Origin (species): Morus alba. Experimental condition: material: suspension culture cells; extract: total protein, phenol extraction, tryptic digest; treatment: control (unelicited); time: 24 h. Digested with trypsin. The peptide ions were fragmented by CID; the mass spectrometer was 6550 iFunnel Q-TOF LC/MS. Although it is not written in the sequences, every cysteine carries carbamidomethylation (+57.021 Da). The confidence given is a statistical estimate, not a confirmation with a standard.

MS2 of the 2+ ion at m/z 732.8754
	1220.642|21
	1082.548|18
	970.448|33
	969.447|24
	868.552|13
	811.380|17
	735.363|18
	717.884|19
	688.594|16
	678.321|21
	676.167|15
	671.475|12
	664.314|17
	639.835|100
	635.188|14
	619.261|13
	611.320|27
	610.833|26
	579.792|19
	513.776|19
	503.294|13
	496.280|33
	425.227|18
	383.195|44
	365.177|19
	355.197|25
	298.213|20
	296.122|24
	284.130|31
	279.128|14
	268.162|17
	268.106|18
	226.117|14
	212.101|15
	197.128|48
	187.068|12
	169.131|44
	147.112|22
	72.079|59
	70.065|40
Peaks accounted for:
P immonium 70.065
V immonium 72.079
y1 147.112
b2 187.068
b3 284.130
a4 355.197
b4-H2O 365.177
b4 383.195
b5 496.280
y11 2+ 639.835
y6 735.363
y8 969.447
y9 1082.548
Proposed peptide: DAPVLSFTEEQTK, probability 0.90
Modifications: none
Chemical formula: C64H101N15O24
Mass error: +14.9 ppm
Backbone bonds with an ion: 6 of 12
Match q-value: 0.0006
Neutral mass: 1463.736 Da
Order taken from the database: D1-A2, S6-F7, T8-T12